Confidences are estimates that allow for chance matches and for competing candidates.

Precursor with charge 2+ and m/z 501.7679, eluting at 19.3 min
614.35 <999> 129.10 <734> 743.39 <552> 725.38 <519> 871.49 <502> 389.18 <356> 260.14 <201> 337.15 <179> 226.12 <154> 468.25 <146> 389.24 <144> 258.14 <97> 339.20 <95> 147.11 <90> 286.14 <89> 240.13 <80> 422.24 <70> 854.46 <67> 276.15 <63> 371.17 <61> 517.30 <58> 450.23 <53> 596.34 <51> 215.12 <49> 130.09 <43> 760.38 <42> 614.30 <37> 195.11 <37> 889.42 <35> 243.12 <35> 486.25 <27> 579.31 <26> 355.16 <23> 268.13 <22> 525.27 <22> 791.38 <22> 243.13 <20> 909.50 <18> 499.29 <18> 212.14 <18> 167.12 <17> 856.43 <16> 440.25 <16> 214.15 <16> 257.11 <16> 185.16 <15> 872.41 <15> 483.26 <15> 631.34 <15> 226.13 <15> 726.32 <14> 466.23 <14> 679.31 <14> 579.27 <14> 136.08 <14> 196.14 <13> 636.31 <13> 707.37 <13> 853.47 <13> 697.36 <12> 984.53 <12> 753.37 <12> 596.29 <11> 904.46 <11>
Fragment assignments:
147.11 y1 +K
276.15 y2 +E
389.24 y3 +I
517.30 y4 +Q
614.35 y5 +P
743.39 y6 +E
871.49 y7 +K
260.14 b2 +MK
389.18 b3 +E
614.30 b5 +PQ
856.43 b7 +IE
129.10 y1-H2O
130.09 y1-NH3
258.14 y2-H2O
499.29 y4-H2O
596.34 y5-H2O
725.38 y6-H2O
853.47 y7-H2O
854.46 y7-NH3
243.12 b2-NH3
371.17 b3-H2O
596.29 b5-H2O
226.12 PQ internal
243.13 IE internal
337.15 EPQ-H2O internal
339.20 PQI internal
355.16 EPQ internal
468.25 EPQI internal
483.26 KEPQ internal
ID: MKEPQIEK
Certainty: high, 99%
Error: -0.3 ppm; Backbone bonds with an ion: 7 of 7; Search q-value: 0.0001; Protein: Putative hemin transport system permease protein HrtB (hrtB, Q99RR7); Species: Staphylococcus aureus; Order not fixed by the main ion series: none

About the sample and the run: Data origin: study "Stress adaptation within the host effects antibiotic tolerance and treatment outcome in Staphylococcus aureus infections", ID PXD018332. organism=Staphylococcus aureus. Sample conditions: extract: insoluble protein fraction, trypsin digest. Digestion was done with trypsin. These spectra were measured on Q Exactive.